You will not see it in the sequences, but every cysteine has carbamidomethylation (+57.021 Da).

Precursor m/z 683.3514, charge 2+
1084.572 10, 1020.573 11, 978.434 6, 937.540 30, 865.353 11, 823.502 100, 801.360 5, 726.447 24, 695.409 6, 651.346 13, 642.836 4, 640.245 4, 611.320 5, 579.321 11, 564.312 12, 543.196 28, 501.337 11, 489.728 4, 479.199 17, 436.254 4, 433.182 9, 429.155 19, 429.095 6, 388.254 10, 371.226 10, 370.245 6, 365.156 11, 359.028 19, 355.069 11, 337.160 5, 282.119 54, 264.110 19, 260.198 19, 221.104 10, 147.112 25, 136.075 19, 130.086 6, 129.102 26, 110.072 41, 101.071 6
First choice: SGHM(+15.99)NPPQIQLK
Reliability: very strong, 99%
Formula: C58H96N18O18S | Theoretical neutral mass: 1364.6871 Da | Precursor mass error: +0.9 ppm | Cleavages seen: 9 of 11 | Precursor neutral mass: 1364.688 Da | Stretches of unproven order: S1-G2, P7-Q8
Fragment matches:
* 823.502 = y7
* 282.119 = b3
* 110.072 = imm H
* 937.540 = y8
* 543.196 = b5
* 129.102 = y1-H2O
* 147.112 = y1
* 726.447 = y6
* 429.155 = b4
* 264.110 = b3-H2O
* 260.198 = y2
* 479.199 = b5-CH4SO
* 651.346 = precursor-CH4SO++
* 564.312 = internal-PPQIQ
* 365.156 = b4-CH4SO
* 1020.573 = y9-CH4SO
* 865.353 = b8
* 501.337 = y4
* 579.321 = y10-CH4SO++
* 388.254 = y3
* 1084.572 = y9
* 371.226 = y3-NH3
* 433.182 = b8++
* 370.245 = y3-H2O
* 978.434 = b9
* 101.071 = imm Q
* 130.086 = y1-NH3
* 801.360 = b8-CH4SO
* 611.320 = y10++
* 640.245 = b6
* 436.254 = internal-PPQI
* 489.728 = b9++

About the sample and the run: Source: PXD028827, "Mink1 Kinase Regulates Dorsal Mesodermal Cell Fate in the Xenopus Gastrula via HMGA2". Biological source: Xenopus tropicalis. Conditions of this sample: material: whole embryo lysate, soluble fraction; genotype: mink1 crispant; treatment: Cas9 with mink1 sgRNA injection; time: stage 12. The instrument was LTQ Orbitrap Elite.